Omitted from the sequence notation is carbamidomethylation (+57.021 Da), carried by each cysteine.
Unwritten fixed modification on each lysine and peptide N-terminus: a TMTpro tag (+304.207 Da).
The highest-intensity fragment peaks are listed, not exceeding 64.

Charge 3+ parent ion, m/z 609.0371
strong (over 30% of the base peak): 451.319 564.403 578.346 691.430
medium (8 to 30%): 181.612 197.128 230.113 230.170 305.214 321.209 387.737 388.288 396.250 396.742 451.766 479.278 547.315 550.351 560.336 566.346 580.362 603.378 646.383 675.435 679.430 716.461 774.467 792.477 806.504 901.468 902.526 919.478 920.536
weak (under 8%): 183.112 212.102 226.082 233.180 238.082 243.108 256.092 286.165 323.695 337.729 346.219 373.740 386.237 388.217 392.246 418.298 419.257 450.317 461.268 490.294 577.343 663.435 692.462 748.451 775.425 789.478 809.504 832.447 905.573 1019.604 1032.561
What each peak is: y_1 +K at 451.319; y_2 +L at 564.403; y_3 +Q at 692.462; y_4 +N at 806.504; y_5 +V at 905.573; b_1 +S at 392.246; b_2 +S at 479.278; b_3 +V at 578.346; b_4 +L at 691.430; b_5 +T at 792.477; b_6 +Q at 920.536; b_7 +V at 1019.604; y_3-NH3 at 675.435; y_4-NH3 at 789.478; b_2-H2O at 461.268; b_3-H2O at 560.336; b_5-H2O at 774.467; b_6-H2O at 902.526; a_3 at 550.351; a_4 at 663.435; int. TQ-H2O at 212.102; int. TQ at 230.113; int. NQ at 243.108; cleaved tag at 305.214
Sequence: SSVLTQVNQLK
Chance of being right: 99%
Theoretical neutral mass: 1824.0966 Da | Error: -3.9 ppm | Matched intensity: 60% | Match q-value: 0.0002 | Protein match: Nesprin-2 (SYNE2, Q8WXH0) | Protein positions: 5259-5269 | Protein's organism: Homo sapiens | Order not fixed by the main ion series: none

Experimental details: Sample species: Homo sapiens. The study asks why Merkel cell carcinoma cells are sensitive to PRMT5 inhibition. Cells were treated with a PRMT5 inhibitor for 4, 8 or 12 days and profiled by multiplexed TMT proteomics, alongside CRISPR screening and transcriptome analysis of detained intron splicing. Conditions of this sample: material: Merkel cell carcinoma cells. The protease here was trypsin. Instrument: Orbitrap Eclipse (fragmentation by HCD).